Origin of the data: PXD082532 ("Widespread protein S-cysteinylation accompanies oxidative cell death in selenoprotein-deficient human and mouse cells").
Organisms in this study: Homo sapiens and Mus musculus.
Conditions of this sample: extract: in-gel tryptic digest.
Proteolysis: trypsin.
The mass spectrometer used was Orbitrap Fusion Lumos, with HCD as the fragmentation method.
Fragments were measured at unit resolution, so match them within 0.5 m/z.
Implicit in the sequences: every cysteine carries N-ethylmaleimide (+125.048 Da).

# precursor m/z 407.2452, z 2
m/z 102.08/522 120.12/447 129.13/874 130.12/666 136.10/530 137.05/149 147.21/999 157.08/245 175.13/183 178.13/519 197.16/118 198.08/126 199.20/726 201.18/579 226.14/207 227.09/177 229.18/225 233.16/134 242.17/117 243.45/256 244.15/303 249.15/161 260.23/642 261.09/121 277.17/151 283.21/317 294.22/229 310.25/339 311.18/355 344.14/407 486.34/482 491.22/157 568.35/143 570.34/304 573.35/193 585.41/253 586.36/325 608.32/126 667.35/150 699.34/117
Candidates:
  DLNVKPK - low, 60%
Ion assignments:
129.13 → y1-18
147.21 → y1
201.18 → a2
226.14 → y2-18
229.18 → b2
244.15 → y2
568.35 → y5-17
570.34 → b5
585.41 → y5
667.35 → b6